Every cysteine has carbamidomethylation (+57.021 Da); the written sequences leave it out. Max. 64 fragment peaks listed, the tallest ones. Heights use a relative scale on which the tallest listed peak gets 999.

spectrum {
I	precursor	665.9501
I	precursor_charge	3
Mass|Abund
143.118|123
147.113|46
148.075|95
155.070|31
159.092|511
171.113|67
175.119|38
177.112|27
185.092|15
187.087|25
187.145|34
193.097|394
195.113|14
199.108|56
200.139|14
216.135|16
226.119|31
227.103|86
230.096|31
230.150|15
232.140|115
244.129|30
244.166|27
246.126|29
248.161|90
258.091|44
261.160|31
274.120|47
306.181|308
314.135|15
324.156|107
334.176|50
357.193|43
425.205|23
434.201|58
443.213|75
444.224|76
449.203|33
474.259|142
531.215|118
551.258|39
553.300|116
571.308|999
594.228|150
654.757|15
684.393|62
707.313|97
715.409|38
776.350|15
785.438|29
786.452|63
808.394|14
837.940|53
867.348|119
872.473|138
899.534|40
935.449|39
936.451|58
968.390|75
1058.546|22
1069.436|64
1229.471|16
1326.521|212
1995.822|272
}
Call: AVWSPEPCTTCLCSDGR (0.99)
PTMs: only the fixed ones | Monoisotopic mass: 1994.8285 Da | Mass error: +0.0 ppm | Backbone bonds with an ion: 13 of 16 | Order taken from the database: A1-V2, P5-E6, S14-D15
Interpreted peaks: 143.118 a2 | 159.092 imm. W | 171.113 b2 | 175.119 y1 | 232.140 y2 | 314.135 SPE internal | 324.156 PEP internal | 357.193 b3 | 434.201 y4 | 444.224 b4 | 594.228 y5 | 654.757 y11-H2O(2+) | 707.313 y6 | 867.348 y7 | 968.390 y8 | 1069.436 y9 | 1229.471 y10 | 1326.521 y11 | 1995.822 precursor

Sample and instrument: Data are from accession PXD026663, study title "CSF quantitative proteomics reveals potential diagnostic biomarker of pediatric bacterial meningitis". The sample is from Homo sapiens. Label-free proteomics of cerebrospinal fluid from children with bacterial meningitis, viral meningitis and non-infected hospital controls. The aim is to find proteins that distinguish bacterial meningitis from the other groups as diagnostic biomarkers. The sample: material: cerebrospinal fluid. The protease here was trypsin. What were the spectra measured on? Q Exactive. These are deconvoluted peaks, so an ion of higher charge, the precursor included, can appear at its 1+ m/z.